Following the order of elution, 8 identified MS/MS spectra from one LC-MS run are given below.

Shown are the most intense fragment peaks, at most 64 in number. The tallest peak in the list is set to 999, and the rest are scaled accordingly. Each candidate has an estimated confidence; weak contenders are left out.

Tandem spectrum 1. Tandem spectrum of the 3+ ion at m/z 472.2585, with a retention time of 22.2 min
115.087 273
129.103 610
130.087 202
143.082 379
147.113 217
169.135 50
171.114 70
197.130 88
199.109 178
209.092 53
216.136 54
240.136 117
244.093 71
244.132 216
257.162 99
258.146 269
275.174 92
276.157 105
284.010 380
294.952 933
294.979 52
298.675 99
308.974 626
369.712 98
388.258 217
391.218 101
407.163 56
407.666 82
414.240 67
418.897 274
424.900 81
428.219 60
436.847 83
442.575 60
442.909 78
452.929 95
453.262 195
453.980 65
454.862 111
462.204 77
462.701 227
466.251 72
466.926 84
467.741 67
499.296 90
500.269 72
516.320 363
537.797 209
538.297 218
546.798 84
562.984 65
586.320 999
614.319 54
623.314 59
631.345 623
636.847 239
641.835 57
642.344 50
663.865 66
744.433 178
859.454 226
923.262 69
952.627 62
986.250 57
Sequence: AATPSKDIN(deam)QLQK
Conf.: probable
Other contenders: AATPSKDINQ(deam)LQK - outside chance
The doubt is over which residue is modified.
Marked peaks (first sequence):
a2: 115.087
y1-H2O: 129.103
y1-NH3: 130.087
b2: 143.082
y1: 147.113
internal TP-CO: 171.114
internal TP: 199.109
a3: 216.136
internal N(deam)Q: 244.093
b3: 244.132
y2-H2O: 257.162
y2-NH3: 258.146
y2: 275.174
y3: 388.258
y10(3+): 391.218
internal TPSK: 414.240
y11(3+): 424.900
b5: 428.219
parent-H2O(3+): 466.251
y4-NH3: 499.296
y4: 516.320
y9(2+): 537.797
b6-H2O: 538.297
y10(2+): 586.320
y5-NH3: 614.319
y5: 631.345
y11(2+): 636.847
y12-NH3(2+): 663.865
y6: 744.433
y7: 859.454

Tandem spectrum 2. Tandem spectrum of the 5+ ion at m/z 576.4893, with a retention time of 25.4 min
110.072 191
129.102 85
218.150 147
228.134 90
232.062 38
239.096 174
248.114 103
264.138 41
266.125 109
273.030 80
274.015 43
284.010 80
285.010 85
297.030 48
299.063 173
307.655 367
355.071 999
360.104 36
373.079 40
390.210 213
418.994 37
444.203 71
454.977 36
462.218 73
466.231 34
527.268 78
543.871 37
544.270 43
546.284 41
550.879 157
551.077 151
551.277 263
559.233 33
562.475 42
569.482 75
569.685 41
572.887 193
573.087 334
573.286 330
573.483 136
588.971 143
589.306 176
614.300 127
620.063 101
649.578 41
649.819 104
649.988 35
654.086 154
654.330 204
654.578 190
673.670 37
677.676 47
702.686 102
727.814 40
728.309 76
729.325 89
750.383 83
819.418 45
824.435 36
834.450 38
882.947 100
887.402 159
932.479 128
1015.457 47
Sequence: AGHHGKGQSASTTRLFQVQGTDSHNTR
Conf.: probable
Marked peaks:
Imm-H: 110.072
b3-H2O: 248.114
y4(2+): 264.138
b3: 266.125
y5(2+): 307.655
y3: 390.210
y8(2+): 444.203
b10(2+): 466.231
y4: 527.268
b16(3+): 546.284
y25(5+): 550.879
y25(5+) 13C: 551.077
y25(5+) 13C2: 551.277
parent-H2O(5+): 572.887
parent-NH3(5+): 573.087
parent-NH3(5+) 13C: 573.286
parent-NH3(5+) 13C2: 573.483
b17(3+): 588.971
b17(3+) 13C: 589.306
y5: 614.300
y17(3+): 649.988
y18(3+): 673.670
y19(3+): 702.686
y6: 729.325
b17(2+): 882.947
y8: 887.402
b18(2+): 932.479
y9: 1015.457

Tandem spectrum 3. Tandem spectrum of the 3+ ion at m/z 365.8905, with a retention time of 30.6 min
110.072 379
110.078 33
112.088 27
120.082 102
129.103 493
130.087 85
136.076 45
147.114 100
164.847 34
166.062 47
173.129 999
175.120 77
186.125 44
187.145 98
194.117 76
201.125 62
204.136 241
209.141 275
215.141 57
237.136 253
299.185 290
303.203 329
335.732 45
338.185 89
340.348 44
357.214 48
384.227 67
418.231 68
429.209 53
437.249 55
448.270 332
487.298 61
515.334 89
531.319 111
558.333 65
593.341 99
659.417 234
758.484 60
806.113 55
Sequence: SIHVKLDVGK
Conf.: secure
Marked peaks:
Imm-H: 110.072
y1-H2O: 129.103
y1-NH3: 130.087
y1: 147.114
a2: 173.129
y2-H2O: 186.125
b2: 201.125
y2: 204.136
internal HV-CO: 209.141
internal HV: 237.136
y8(3+): 299.185
y3: 303.203
b3: 338.185
internal KLD: 357.214
y4: 418.231
b4: 437.249
y8(2+): 448.270
y5: 531.319
y6: 659.417
y7: 758.484

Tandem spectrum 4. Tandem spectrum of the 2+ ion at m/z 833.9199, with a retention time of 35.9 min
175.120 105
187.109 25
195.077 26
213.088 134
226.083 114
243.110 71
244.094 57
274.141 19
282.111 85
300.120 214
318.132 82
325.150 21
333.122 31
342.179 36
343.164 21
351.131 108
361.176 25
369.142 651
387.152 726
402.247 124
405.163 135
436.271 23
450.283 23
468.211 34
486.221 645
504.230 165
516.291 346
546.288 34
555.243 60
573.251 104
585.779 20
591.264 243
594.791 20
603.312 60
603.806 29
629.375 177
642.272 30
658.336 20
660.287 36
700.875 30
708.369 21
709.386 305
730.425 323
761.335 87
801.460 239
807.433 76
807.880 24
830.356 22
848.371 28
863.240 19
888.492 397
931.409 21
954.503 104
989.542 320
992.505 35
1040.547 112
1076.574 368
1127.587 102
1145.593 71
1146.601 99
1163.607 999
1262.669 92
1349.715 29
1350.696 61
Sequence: (ac)-TSSSVSSTSATINGGLR
Conf.: secure
Marked peaks:
y1: 175.120
internal SV: 187.109
b2-H2O: 213.088
internal SSV: 274.141
b3-H2O: 300.120
b3: 318.132
internal INGG: 342.179
internal SSSV: 361.176
b4-H2O: 387.152
y4: 402.247
b4: 405.163
b5-H2O: 486.221
b5: 504.230
y5: 516.291
b6-H2O: 573.251
b6: 591.264
y6: 629.375
b7-H2O: 660.287
y7: 730.425
b8-H2O: 761.335
y8: 801.460
b9-H2O: 848.371
y9: 888.492
y10: 989.542
y11: 1076.574
y12-H2O: 1145.593
y12-H2O 13C: 1146.601
y12: 1163.607
y13: 1262.669
y14: 1349.715

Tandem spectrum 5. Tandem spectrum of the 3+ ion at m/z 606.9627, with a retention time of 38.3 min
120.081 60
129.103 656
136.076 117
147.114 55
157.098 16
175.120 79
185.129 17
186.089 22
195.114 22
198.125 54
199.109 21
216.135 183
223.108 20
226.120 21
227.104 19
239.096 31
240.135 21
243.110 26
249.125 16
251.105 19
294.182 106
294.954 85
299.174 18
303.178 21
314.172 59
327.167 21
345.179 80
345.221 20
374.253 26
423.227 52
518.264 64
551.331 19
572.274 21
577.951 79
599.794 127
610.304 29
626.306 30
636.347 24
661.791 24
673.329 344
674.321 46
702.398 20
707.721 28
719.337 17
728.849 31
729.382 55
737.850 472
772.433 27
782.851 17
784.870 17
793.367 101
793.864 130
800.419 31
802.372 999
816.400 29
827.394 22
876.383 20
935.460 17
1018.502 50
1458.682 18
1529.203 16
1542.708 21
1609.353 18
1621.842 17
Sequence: SKEEFYSMATWRQR
Conf.: secure
Marked peaks:
Imm-F: 120.081
Imm-Y: 136.076
y1: 175.120
b2-H2O: 198.125
b2-NH3: 199.109
b2: 216.135
internal YS-CO: 223.108
internal YS: 251.105
y2: 303.178
b3-H2O: 327.167
b3: 345.179
y8(2+): 518.264
y13(3+): 577.951
y9(2+): 599.794
y10(2+): 673.329
y11-H2O(2+): 728.849
y5-NH3: 729.382
y11(2+): 737.850
y12-H2O(2+): 793.367
y12-NH3(2+): 793.864
y6-NH3: 800.419
y12(2+): 802.372

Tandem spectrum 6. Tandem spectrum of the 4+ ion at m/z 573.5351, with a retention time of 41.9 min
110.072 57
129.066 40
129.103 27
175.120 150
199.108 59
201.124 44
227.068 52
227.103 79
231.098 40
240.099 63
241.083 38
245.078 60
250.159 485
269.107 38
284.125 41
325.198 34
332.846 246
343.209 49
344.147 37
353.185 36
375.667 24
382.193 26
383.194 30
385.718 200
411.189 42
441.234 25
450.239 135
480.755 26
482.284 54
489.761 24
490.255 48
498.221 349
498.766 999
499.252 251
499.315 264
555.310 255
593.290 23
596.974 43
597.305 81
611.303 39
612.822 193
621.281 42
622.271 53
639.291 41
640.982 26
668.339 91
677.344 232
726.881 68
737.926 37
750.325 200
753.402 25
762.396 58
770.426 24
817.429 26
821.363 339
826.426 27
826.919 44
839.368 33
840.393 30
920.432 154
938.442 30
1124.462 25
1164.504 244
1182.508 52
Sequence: EQLMHQ(deam)AVEDLPEGVDPARR
Conf.: secure
Marked peaks:
Imm-H: 110.072
y1: 175.120
internal PE-CO: 199.108
internal ED-H2O: 227.068
internal PE: 227.103
b2-H2O: 240.099
b2-NH3: 241.083
internal ED: 245.078
y4(2+): 250.159
internal MH: 269.107
internal PEG: 284.125
internal PAR: 325.198
y9(3+): 332.846
internal VED: 344.147
b3-H2O: 353.185
b6-H2O(2+): 375.667
internal LMH: 382.193
internal PEGV: 383.194
y7(2+): 385.718
b7-H2O(2+): 411.189
y8-H2O(2+): 441.234
y8(2+): 450.239
y4-NH3: 482.284
y9-H2O(2+): 489.761
y9-NH3(2+): 490.255
internal PEGVD: 498.221
y9(2+): 498.766
y4: 499.315
y10(2+): 555.310
y16(3+): 597.305
a5: 611.303
y11(2+): 612.822
b5-H2O: 621.281
b5-NH3: 622.271
b5: 639.291
y17(3+): 640.982
y12-H2O(2+): 668.339
y12(2+): 677.344
y13(2+): 726.881
b6-H2O: 750.325
y7-NH3: 753.402
y14(2+): 762.396
y7: 770.426
b7-H2O: 821.363
y15(2+): 826.919
b7: 839.368
b8-H2O: 920.432
b8: 938.442
b10-H2O: 1164.504
b10: 1182.508

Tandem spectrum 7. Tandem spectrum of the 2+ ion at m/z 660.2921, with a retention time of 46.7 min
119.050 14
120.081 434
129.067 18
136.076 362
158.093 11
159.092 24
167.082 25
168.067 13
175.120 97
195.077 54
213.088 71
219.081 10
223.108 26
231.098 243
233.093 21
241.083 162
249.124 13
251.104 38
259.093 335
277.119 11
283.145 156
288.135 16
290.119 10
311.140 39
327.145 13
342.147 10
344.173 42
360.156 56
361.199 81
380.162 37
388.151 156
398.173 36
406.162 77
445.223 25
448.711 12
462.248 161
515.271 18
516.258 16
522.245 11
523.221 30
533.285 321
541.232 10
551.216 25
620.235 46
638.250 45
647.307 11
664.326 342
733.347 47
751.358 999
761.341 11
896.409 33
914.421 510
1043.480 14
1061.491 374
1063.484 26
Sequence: EEFYSMATWR
Conf.: secure
Marked peaks:
Imm-F: 120.081
Imm-Y: 136.076
y1-NH3: 158.093
Imm-W: 159.092
y1: 175.120
internal SM: 219.081
internal YS-CO: 223.108
a2: 231.098
internal YS-H2O: 233.093
b2-H2O: 241.083
internal EF-CO: 249.124
internal YS: 251.104
b2: 259.093
internal EF: 277.119
internal FY-CO: 283.145
internal TW: 288.135
internal SMA: 290.119
internal FY: 311.140
y2-NH3: 344.173
y2: 361.199
internal FYS-H2O: 380.162
b3-H2O: 388.151
internal FYS: 398.173
b3: 406.162
y3-NH3: 445.223
y7-H2O(2+): 448.711
y3: 462.248
y4-H2O: 515.271
y4-NH3: 516.258
y8-H2O(2+): 522.245
y4: 533.285
b4-H2O: 551.216
b5-H2O: 638.250
y5: 664.326
y6-H2O: 733.347
y6: 751.358
y7-H2O: 896.409
y7: 914.421
y8-H2O: 1043.480
y8: 1061.491

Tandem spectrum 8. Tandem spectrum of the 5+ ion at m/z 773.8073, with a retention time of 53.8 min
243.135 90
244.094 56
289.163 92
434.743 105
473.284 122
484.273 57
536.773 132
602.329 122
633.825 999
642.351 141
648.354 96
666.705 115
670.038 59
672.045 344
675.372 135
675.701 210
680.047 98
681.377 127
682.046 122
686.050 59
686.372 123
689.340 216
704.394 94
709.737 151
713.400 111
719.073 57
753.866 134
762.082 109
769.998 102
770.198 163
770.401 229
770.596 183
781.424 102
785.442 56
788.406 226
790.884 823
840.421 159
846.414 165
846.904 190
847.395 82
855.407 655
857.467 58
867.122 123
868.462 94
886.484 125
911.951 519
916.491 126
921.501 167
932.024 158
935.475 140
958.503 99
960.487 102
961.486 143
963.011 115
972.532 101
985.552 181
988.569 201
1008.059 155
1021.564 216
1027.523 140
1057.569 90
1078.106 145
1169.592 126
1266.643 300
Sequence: EMARVVVTVISRKNEETVLEGQEPPHFWEALGGR as its M+1 isotope
Conf.: probable
Marked peaks:
internal LE: 243.135
internal NE: 244.094
y3: 289.163
b8-H2O(2+): 434.743
y5: 473.284
b9-H2O(2+): 484.273
y9(2+): 536.773
y6: 602.329
y11(2+): 633.825
b17(3+): 648.354
b18(3+): 681.377
b6: 686.372
y12-H2O(2+): 689.340
b19(3+): 719.073
y13-NH3(2+): 753.866
b20(3+): 762.082
parent-H2O(5+): 769.998
parent-NH3(5+): 770.198
y7-H2O: 770.401
b7: 785.442
y7: 788.406
y14(2+): 790.884
y15-H2O(2+): 846.414
y15-NH3(2+): 846.904
y15(2+): 855.407
b8: 886.484
y16(2+): 911.951
b16(2+): 921.501
y8: 935.475
y25(3+): 960.487
y17(2+): 961.486
b17-H2O(2+): 963.011
b9: 985.552
b18(2+): 1021.564
b19(2+): 1078.106
y10: 1169.592
y11: 1266.643

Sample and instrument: The specimen is from Homo sapiens. Protein digestion was performed with trypsin. Fragmentation = HCD.